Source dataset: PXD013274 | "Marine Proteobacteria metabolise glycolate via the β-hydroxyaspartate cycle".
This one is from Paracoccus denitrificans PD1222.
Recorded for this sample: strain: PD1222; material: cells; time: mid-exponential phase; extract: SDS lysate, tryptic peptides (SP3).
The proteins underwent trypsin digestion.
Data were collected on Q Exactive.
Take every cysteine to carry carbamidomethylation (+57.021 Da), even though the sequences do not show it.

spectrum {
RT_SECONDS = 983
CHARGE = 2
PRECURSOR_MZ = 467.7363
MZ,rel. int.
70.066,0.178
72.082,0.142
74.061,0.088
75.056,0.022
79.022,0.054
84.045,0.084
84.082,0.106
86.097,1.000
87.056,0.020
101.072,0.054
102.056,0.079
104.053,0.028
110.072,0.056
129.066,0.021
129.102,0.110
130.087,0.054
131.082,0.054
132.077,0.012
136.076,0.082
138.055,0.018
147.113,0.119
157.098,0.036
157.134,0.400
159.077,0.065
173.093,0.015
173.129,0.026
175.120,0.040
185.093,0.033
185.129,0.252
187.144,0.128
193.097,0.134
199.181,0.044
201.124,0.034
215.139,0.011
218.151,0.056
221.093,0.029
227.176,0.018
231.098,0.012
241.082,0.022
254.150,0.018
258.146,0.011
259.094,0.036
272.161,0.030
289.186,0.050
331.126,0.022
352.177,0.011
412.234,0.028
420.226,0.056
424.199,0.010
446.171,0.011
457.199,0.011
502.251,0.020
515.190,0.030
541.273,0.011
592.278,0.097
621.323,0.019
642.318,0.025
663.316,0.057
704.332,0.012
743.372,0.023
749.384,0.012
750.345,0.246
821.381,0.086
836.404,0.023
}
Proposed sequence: LASAGDMAAK
Match probability: 99%
Theoretical neutral mass: 933.4590 Da | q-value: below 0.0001 | Neutral mass: 933.458 Da | Residues the ladder does not order: G5-D6
Peak identities: 84.082 imm(K-NH3), 86.097 imm(L/I), 101.072 internal-AG-CO, 104.053 imm(M), 129.066 internal-AG, 129.102 y1-H2O, 130.087 y1-NH3, 131.082 internal-AS-CO, 147.113 y1, 157.134 a2, 159.077 internal-AS, 185.129 b2, 201.124 y2-NH3, 218.151 y2, 254.150 b3-H2O, 272.161 b3, 289.186 y3, 331.126 internal-SAGD, 420.226 y4, 592.278 y6, 663.316 y7, 750.345 y8, 821.381 y9